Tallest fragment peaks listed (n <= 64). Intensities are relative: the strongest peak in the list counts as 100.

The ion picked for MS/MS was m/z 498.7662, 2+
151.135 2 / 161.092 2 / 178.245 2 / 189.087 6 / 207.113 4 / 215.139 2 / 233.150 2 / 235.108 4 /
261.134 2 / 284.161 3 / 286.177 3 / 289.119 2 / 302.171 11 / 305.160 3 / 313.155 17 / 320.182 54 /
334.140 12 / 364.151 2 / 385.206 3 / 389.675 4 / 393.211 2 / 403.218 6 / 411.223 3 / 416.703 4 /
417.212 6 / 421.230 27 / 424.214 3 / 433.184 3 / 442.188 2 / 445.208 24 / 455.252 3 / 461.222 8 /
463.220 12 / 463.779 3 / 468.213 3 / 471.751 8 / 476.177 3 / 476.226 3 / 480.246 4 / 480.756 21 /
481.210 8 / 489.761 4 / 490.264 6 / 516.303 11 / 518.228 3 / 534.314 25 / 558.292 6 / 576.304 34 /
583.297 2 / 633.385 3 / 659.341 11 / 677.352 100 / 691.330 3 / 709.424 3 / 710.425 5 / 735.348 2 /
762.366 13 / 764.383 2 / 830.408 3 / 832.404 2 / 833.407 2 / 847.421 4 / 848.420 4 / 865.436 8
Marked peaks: y2 +TI (233.150), y3 +S (320.182), y4 +T (421.230), y5 +L (534.314), y6 +V (633.385), b3 +EYA (364.151), b4 +V (463.220), b5 +L (576.304), b6 +T (677.352), b7 +S (764.383), b8 +T (865.436), y2-H2O (215.139), y3-H2O (302.171), y4-H2O (403.218), y5-H2O (516.303), b4-H2O (445.208), b5-H2O (558.292), b6-H2O (659.341), b8-H2O (847.421), p-H2O²⁺ (489.761), int TS-CO (161.092), int TS (189.087), int YA-CO (207.113), int YA (235.108), b8-H2O iso1 (848.420)
Match: EYAVLTSTI, 99%
Modifications: none
Formula: C45H73N9O16
Theoretical neutral mass: 995.5175 Da
Error: +0.3 ppm
Matched intensity: 67%
Bond coverage: 6 of 8
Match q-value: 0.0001
Source protein: Interferon regulatory factor 2 (IRF2, P14316)
Protein positions: 157-165
Protein's organism: Homo sapiens
Neutral mass: 995.518 Da

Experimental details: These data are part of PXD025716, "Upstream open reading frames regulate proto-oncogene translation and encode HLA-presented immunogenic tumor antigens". Taxon: Homo sapiens. HLA class I immunoaffinity purification with pan-HLA antibody W6/32 from CD34-enriched progenitor cells; peptides separated on 25 cm PepMap nano-LC column, 90 min gradient, Orbitrap Fusion Lumos, data-dependent top-speed CID, m/z 400–650. The sample: material: CD34-enriched hematopoietic progenitor cells from mobilized blood; clinical group: benign (no hematological malignancy); extract: HLA class I peptides (W6/32 immunoaffinity); method: nano-LC-MS/MS, Orbitrap Fusion Lumos, CID, positive. No protease was added before measurement. Fragmentation technique: CID.